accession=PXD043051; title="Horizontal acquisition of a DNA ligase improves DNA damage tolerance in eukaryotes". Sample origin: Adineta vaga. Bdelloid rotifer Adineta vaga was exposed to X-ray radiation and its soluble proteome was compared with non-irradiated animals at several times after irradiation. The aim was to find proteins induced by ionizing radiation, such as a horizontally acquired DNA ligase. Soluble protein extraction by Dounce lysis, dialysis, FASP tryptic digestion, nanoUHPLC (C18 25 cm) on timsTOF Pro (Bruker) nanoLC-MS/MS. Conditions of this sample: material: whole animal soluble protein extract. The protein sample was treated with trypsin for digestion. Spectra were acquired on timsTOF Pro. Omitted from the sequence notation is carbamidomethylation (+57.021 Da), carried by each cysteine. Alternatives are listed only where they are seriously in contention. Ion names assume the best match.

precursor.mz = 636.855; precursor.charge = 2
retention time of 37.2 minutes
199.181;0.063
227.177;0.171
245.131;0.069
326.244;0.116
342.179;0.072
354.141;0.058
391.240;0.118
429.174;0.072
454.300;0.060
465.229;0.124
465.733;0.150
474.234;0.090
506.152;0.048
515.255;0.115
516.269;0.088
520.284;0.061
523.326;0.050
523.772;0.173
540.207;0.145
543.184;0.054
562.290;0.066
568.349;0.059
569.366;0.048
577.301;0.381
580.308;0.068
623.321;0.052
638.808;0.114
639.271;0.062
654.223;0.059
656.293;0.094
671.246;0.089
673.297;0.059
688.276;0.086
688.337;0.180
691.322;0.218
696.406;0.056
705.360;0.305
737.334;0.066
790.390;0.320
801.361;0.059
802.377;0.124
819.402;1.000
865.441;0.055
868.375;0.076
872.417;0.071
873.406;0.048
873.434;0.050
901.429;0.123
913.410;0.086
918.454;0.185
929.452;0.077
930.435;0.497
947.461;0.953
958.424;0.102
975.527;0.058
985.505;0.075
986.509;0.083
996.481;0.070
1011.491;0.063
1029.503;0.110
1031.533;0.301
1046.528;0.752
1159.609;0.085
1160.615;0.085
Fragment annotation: 391.240 y3 +MLK, 520.284 y4 +E, 577.301 y5 +G, 705.360 y6 +Q, 819.402 y7 +N, 947.461 y8 +Q, 474.234 y8^2+, 1046.528 y9 +V, 523.772 y9^2+, 1159.609 y10 +L, 580.308 y10^2+, 227.177 b2 +LL, 326.244 b3 +V, 454.300 b4 +Q, 568.349 b5 +N, 696.406 b6 +Q, 688.337 y6-17, 802.377 y7-17, 929.452 y8-18, 930.435 y8-17, 465.229 y8-18^2+, 1029.503 y9-17, 515.255 y9-17^2+, 865.441 b8-17, 996.481 b9-17, 199.181 a2, 245.131 int. ML, 342.179 int. VQN, 429.174 int. NQGE, 1160.615 y10 isotope
Best match: LLVQNQGEMLK
Confidence in the match: secure, 99%
Chemical formula: C55H97N15O17S | Intensity explained: 65% | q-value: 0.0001